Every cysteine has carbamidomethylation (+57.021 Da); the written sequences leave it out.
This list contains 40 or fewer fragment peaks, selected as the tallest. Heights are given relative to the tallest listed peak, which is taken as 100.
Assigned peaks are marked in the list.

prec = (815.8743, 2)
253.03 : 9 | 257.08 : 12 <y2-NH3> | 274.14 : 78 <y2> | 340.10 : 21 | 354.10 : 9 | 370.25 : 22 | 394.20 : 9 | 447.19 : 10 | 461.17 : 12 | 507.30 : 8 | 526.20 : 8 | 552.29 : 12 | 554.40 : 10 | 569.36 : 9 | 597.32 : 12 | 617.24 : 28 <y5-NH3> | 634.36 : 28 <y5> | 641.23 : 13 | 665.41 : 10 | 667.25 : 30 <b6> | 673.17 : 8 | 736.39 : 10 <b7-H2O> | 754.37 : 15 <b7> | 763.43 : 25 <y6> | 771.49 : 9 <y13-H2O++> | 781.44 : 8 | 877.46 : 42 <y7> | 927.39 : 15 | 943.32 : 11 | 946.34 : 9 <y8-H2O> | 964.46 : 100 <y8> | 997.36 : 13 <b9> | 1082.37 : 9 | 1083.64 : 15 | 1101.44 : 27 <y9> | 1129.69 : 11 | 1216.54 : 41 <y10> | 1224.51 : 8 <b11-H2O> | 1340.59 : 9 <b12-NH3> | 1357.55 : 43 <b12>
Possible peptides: {"AMLVDHSNEMNDVR": "very strong"}
Calculated mass: 1629.7239 Da
Share of listed intensity explained: 68%
Cleavages seen: 7 of 13
Protein: 4-methyl-5(Beta-hydroxyethyl)-thiazole monophosphate synthesis protein, putative (CGC20_7325, A0A3Q8IHS5)

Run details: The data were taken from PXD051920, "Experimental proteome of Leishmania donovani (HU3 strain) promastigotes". Sample: Leishmania donovani. Sample details: strain: HU3; material: promastigote cells; time: mid-logarithmic growth phase; medium: RPMI with 10% fetal bovine serum and hemin. Enzymatic digestion was performed using trypsin. Which instrument? LTQ Orbitrap Velos. MS2 resolution: low (0.5 m/z tolerance).